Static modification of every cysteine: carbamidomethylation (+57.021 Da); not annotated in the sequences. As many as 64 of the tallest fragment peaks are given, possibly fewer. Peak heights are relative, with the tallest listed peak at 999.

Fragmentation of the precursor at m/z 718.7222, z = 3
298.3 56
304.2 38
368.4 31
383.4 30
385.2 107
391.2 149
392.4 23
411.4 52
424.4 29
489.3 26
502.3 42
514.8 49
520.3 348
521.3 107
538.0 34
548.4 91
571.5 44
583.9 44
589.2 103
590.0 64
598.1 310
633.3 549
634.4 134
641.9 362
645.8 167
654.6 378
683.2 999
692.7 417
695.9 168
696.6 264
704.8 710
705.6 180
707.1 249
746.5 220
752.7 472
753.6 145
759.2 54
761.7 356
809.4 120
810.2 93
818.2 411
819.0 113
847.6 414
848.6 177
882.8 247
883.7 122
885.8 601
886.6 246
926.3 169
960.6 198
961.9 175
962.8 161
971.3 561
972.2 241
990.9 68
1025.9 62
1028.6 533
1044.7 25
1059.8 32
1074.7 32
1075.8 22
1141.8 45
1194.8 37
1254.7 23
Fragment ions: 304.2 y2, 385.2 b3, 391.2 y3, 392.4 y3 isotope, 502.3 y4-H2O, 520.3 y4, 548.4 b10++, 598.1 b11++, 633.3 y5, 634.4 y5 isotope, 654.6 b12++, 695.9 b13-H2O++, 704.8 b13++, 746.5 y6, 752.7 b14-H2O++, 759.2 y13++, 761.7 b14++, 818.2 b15++, 847.6 y7, 848.6 y7 isotope, 882.8 b16++, 885.8 y16++, 926.3 b17++, 960.6 y8, 1194.8 b11
First choice: [Carbamyl]-NVKGPVREGDVLTLLESER
Probability correct: 45%
Alternatives: NVK[Carbamyl]GPVREGDVLTLLESER (40%)
Protein's organism: Homo sapiens | Observed mass: 2153.145 Da

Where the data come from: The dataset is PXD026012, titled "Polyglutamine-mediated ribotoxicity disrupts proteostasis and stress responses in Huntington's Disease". Species listed for the study: Homo sapiens and Mus musculus. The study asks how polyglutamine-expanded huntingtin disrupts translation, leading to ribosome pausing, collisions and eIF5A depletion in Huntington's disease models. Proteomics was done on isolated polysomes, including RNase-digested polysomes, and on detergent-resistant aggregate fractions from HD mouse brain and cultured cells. Polysome or detergent-resistant aggregate proteins precipitated with methanol-chloroform, reduced, alkylated and trypsin digested in urea. Peptides were separated by nanoLC on a C18 EASY-Spray column and analysed by data-dependent MS/MS on a Q Exactive Plus or Orbitrap Elite. Conditions of this sample: method: CID, ion trap MS/MS peak list (MaxQuant). Digestion enzyme: trypsin. Fragment m/z values are accurate only to about 0.5.